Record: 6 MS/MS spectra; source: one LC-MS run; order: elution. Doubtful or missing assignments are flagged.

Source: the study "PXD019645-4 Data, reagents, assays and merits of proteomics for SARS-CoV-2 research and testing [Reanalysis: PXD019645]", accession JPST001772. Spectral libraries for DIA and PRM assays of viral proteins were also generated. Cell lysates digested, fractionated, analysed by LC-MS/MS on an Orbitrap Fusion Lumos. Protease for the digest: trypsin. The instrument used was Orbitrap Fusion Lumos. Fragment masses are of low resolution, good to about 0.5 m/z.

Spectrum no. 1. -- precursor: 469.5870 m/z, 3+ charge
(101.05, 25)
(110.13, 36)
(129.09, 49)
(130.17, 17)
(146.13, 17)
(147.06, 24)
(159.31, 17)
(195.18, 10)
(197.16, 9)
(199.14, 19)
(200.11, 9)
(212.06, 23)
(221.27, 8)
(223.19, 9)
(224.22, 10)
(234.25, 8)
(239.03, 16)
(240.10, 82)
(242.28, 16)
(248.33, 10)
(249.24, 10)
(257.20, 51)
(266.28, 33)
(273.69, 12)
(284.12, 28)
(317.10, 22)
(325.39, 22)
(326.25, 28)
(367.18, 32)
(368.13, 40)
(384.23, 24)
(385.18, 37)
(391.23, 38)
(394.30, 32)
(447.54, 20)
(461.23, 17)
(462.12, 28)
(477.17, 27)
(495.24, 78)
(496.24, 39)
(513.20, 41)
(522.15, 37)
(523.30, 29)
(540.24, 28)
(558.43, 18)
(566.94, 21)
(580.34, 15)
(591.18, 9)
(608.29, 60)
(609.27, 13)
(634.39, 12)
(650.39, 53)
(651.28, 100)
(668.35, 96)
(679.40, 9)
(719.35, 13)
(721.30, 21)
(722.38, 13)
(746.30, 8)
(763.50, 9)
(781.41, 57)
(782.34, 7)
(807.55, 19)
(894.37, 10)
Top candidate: QQQQLIQQQHK [50%]; else QQQQLLQQQHK [50%]
The sequence fits with Ile and with Leu.
Identified fragments under the best match:
147.06	y1
284.12	y2
540.24	y4
668.35	y5
781.41	y6
391.23	y6^2+
894.37	y7
257.20	b2
385.18	b3
513.20	b4
129.09	y1-H2O
394.30	y3-H2O
240.10	b2-NH3
367.18	b3-H2O
368.13	b3-NH3
495.24	b4-H2O
101.05	a1
110.13	immonium H
782.34	y6 isotope

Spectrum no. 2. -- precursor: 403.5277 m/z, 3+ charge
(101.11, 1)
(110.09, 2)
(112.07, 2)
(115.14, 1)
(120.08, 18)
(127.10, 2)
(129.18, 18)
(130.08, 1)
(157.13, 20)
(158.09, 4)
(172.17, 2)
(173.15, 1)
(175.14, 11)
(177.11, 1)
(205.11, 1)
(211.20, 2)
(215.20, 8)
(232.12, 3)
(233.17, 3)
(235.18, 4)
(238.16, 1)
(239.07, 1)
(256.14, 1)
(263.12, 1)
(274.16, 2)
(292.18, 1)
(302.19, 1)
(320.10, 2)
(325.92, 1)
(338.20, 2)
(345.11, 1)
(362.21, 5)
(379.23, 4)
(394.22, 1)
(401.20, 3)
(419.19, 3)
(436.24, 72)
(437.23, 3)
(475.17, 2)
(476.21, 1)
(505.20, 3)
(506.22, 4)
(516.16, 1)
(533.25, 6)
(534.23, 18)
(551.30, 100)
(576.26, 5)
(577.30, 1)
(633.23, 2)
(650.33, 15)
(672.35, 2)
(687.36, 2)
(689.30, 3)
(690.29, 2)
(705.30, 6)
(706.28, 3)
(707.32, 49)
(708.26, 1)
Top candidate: unknown

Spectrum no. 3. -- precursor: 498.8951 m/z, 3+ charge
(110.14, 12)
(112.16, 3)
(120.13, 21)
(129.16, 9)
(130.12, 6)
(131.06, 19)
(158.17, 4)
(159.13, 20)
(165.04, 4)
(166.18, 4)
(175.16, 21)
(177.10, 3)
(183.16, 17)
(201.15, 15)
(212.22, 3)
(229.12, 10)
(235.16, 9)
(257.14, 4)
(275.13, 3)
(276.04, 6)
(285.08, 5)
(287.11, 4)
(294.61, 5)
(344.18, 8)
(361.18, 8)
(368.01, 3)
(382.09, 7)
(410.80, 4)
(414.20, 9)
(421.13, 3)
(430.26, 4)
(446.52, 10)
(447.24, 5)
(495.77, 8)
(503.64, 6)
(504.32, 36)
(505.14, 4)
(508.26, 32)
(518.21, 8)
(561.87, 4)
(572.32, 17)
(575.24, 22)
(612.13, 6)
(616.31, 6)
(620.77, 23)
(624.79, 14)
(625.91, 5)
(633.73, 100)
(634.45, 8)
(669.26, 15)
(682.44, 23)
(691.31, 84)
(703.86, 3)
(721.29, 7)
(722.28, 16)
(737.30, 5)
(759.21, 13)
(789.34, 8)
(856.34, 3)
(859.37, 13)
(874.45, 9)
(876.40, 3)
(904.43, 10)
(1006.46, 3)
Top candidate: LDGSDNRNDFWR [99%]
Theoretical neutral mass: 1493.6648 Da
Residues whose order the peaks leave open: G3-S4, N8-D9
Identified fragments:
175.16	y1
361.18	y2
508.26	y3
737.30	y5
447.24	y6^2+
504.32	y7^2+
561.87	y8^2+
633.73	y10^2+
691.31	y11^2+
229.12	b2
158.17	y1-NH3
344.18	y2-NH3
624.79	y10-H2O^2+
682.44	y11-H2O^2+
201.15	a2
120.13	immonium F
159.13	immonium W

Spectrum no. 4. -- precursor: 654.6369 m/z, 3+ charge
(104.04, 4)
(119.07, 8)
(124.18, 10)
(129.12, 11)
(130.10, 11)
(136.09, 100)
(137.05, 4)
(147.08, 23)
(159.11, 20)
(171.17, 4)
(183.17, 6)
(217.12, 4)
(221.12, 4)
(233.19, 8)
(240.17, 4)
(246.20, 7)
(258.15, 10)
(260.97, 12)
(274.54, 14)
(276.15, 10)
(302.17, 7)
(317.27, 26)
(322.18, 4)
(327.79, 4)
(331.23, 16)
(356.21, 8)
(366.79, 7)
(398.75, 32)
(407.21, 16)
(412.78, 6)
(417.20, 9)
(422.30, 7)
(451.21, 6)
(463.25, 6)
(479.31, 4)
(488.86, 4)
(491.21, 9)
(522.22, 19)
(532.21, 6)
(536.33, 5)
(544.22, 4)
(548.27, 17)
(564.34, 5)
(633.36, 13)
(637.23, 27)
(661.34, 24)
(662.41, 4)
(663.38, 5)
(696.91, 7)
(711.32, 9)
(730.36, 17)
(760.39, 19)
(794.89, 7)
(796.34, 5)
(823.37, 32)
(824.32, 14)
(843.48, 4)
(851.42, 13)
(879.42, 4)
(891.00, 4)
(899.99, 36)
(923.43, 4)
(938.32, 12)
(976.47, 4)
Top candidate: YPIEHGIITNWDDMEK as its M+1 isotope [75%]
Identified fragments:
147.08	y1
276.15	y2
407.21	y3
522.22	y4
637.23	y5
823.37	y6
661.34	y11^2+
260.97	b2
923.43	b8
843.48	b14^2+
129.12	y1-H2O
258.15	y2-H2O
356.21	b3-H2O
711.32	b12-H2O^2+
233.19	a2
104.04	immonium M
136.09	immonium Y
159.11	immonium W
824.32	y6 isotope

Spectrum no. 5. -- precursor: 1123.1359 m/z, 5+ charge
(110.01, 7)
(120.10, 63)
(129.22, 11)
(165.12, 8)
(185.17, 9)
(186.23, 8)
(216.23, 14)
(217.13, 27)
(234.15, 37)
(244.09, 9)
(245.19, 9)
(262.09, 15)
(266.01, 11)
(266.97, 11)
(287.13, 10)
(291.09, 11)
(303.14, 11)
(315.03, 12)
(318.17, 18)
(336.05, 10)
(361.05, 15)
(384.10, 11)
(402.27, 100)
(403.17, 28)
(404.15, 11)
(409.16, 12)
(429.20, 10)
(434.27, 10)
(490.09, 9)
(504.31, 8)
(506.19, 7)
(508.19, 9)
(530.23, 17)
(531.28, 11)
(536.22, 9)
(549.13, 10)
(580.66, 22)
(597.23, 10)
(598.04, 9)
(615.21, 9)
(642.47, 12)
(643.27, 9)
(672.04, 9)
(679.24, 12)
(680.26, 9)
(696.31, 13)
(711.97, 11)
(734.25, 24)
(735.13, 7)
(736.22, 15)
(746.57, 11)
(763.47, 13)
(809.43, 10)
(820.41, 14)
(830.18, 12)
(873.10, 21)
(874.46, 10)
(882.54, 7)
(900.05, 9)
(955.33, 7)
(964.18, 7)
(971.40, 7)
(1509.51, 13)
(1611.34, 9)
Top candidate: unidentified

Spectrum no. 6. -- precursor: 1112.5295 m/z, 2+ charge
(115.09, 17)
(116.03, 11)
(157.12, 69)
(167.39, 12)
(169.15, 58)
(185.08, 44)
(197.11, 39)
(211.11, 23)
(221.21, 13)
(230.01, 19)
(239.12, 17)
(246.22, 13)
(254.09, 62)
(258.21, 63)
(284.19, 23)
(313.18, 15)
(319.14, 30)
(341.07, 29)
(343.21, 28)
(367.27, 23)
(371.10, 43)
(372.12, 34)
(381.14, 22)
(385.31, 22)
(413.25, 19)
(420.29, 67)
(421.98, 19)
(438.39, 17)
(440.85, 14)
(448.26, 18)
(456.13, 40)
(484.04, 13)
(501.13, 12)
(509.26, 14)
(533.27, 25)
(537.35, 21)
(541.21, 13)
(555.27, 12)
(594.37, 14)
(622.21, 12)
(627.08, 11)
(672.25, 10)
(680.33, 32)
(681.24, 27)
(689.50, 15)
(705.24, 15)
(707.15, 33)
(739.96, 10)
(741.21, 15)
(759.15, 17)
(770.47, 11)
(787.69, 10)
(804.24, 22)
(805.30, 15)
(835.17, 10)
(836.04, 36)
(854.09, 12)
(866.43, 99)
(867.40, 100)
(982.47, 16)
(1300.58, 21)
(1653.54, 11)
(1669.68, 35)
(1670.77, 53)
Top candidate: LASSPVPC(+57.02)LSC(+57.02)ADWFLTGSR [90%]
Theoretical neutral mass: 2223.0453 Da
Residues whose order the peaks leave open: L1-A2, S3-P5, P7-C8, L9-D13, G18-R20
Identified fragments:
319.14	y3
420.29	y4
533.27	y5
680.33	y6
866.43	y7
707.15	y12^2+
1669.68	y14
185.08	b2
456.13	b5
555.27	b6
254.09	b3-H2O
341.07	b4-H2O
537.35	b6-H2O
157.12	a2